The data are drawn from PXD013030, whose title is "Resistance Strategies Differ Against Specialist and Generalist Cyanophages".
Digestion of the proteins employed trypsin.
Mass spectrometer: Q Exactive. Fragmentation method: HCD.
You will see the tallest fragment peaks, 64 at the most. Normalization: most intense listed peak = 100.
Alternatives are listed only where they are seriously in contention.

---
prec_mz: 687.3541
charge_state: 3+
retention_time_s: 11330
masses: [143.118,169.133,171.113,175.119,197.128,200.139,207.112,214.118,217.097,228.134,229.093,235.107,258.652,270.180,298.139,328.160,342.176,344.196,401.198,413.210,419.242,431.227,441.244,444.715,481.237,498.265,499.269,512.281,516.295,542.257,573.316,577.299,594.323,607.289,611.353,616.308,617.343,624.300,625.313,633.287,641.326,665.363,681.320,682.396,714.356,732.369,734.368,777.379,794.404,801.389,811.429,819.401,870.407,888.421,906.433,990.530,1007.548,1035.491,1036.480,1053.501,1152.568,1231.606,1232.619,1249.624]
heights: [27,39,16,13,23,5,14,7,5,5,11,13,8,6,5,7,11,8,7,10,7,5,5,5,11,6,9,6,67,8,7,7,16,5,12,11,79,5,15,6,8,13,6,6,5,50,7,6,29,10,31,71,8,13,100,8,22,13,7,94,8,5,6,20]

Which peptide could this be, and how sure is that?
GIVNNLAEPVFSSDTPMIR [99%]

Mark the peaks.
143.118 [a2], 169.133 [internal PV-CO], 171.113 [b2], 175.119 [y1], 197.128 [internal PV], 200.139 [internal NL-CO], 207.112 [internal FS-CO], 214.118 [internal VN], 217.097 [internal FS-H2O], 228.134 [internal NL], 229.093 [internal NN], 235.107 [internal FS], 258.652 [y4(2+)], 270.180 [b3], 298.139 [internal AEP], 328.160 [internal VNN], 342.176 [internal NNL], 344.196 [internal PVF], 401.198 [y7-H2O(2+)], 419.242 [y3], 431.227 [internal PVFS], 441.244 [internal IVNN], 444.715 [y8-H2O(2+)], 481.237 [b5-NH3], 498.265 [b5], 499.269 [y4-NH3], 516.295 [y4], 594.323 [b6-NH3], 611.353 [b6], 616.308 [y11-H2O(2+)], 617.343 [y5], 625.313 [y11(2+)], 633.287 [internal PVFSSD], 665.363 [b7-NH3], 681.320 [y12-NH3(2+)], 714.356 [y6-H2O], 732.369 [y6], 794.404 [b8-NH3], 801.389 [y7-H2O], 811.429 [b8], 819.401 [y7], 888.421 [y8-H2O], 906.433 [y8], 990.530 [b10-NH3], 1007.548 [b10], 1035.491 [y9-H2O], 1036.480 [y9-NH3], 1053.501 [y9], 1152.568 [y10], 1231.606 [y11-H2O], 1232.619 [y11-H2O M+1], 1249.624 [y11]

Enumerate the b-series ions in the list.
b2, b3, b5, b6, b8 and b10.

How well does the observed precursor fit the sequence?
Referenced to the computed m/z of 687.3542, the error is -0.2 ppm.

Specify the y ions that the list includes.
y1, y3, y4, y5, y6, y7, y8, y9, y10 and y11.